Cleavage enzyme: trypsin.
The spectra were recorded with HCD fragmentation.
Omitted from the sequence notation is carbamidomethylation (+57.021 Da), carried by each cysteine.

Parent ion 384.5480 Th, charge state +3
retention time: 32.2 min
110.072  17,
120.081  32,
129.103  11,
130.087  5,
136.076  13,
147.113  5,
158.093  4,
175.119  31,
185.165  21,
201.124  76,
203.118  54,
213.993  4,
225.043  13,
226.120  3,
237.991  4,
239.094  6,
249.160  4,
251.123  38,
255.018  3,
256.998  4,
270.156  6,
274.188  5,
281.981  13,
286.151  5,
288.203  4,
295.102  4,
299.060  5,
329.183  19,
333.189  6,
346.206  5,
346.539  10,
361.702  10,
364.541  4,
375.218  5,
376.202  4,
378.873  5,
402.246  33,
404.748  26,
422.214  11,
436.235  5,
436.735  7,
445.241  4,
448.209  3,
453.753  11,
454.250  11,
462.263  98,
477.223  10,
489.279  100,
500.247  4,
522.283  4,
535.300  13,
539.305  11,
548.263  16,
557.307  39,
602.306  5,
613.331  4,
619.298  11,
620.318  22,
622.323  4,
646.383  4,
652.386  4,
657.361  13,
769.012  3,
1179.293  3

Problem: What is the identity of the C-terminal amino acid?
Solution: Arginine, symbol R.

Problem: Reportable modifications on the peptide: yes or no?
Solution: No reportable modification.

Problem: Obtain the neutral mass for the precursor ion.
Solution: 1150.622 Da, i.e. (m/z − 1.00728) × 3.

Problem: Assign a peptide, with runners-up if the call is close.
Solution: DIDRLHNLR, 99%

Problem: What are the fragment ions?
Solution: 110.072 imm(H), 158.093 y1-NH3, 175.119 y1, 201.124 a2, 270.156 y4++, 288.203 y2, 346.206 y8+++, 378.873 p-NH3+++, 402.246 y3, 404.748 y6++, 453.753 y7-NH3++, 462.263 y7++, 500.247 b4, 522.283 y4-NH3, 539.305 y4, 613.331 b5, 652.386 y5